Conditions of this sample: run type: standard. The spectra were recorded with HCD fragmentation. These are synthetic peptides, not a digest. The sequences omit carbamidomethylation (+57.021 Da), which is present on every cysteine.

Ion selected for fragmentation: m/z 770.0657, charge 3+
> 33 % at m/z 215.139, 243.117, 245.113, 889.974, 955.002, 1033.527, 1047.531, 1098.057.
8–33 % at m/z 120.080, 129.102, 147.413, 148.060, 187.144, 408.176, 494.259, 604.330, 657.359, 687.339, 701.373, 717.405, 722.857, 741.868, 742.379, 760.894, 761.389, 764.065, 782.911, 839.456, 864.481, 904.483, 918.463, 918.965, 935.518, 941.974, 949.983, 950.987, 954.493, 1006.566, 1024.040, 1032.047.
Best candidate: ITDAETLSRSPMAAFLIQTKD [very strong]
Modifications: none; Calculated monoisotopic mass: 2307.1780 Da; Precursor mass error: -1.2 ppm; Matched intensity: 57%; Bond coverage: 13 of 20; Residues the ladder does not order: D3-A4, S8-R9, S10-M12, I17-T19, K20-D21
Fragment annotation: y5 at 604.330; y6 at 717.405; y7 at 864.481; y8 at 935.518; y9 at 1006.566; y14^2 at 782.911; y15^2 at 839.456; y16^2 at 889.974; y17^2 at 954.493; y19^2 at 1047.531; y20^2 at 1098.057; b2 at 215.139; b9^2 at 494.259; b13^2 at 687.339; b14^2 at 722.857; b19^2 at 1024.040; y2-17 at 245.113; a2 at 187.144; precursor-18^3 at 764.065; immonium F at 120.080